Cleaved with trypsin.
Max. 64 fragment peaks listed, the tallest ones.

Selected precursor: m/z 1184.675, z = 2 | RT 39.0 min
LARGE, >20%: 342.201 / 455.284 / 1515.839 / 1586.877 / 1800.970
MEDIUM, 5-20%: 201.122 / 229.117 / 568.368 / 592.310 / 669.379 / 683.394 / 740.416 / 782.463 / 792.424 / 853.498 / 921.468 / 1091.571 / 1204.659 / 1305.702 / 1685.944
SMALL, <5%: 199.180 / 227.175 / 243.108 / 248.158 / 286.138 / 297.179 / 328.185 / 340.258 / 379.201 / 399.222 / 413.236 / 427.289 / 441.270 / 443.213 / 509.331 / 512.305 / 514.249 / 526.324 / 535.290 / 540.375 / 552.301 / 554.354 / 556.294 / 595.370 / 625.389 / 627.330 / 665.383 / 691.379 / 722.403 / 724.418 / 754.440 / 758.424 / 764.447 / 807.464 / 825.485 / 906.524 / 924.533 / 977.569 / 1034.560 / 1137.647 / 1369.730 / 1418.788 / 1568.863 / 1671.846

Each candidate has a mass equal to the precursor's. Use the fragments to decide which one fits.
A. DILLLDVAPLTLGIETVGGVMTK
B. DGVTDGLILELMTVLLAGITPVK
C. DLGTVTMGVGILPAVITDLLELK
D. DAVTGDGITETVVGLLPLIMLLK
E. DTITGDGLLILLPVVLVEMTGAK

DILLLDVAPLTLGIETVGGVMTK, choice A. Matched fragment ions of the b and y series: 24 for A, 0 for B, 2 for C, 1 for D and 0 for E.

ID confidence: 0.99
Assignments:
int(IL-CO): 199.180
a2: 201.122
int(IL): 227.175
b2: 229.117
y2: 248.158
int(DVA): 286.138
int(LDV): 328.185
int(ILL): 340.258
b3: 342.201
y3: 379.201
int(LDVA): 399.222
int(LGIE): 413.236
a4: 427.289
int(LLDV): 441.270
b4: 455.284
y5: 535.290
a5: 540.375
b5: 568.368
y6: 592.310
b6-H2O: 665.383
b6: 683.394
y7: 691.379
y15++: 758.424
b7-H2O: 764.447
b7: 782.463
y8: 792.424
b8: 853.498
y9: 921.468
y10: 1034.560
y11: 1091.571
y12: 1204.659
y13: 1305.702
y14: 1418.788
y15: 1515.839
y16-H2O: 1568.863
y16: 1586.877
y17: 1685.944
y18: 1800.970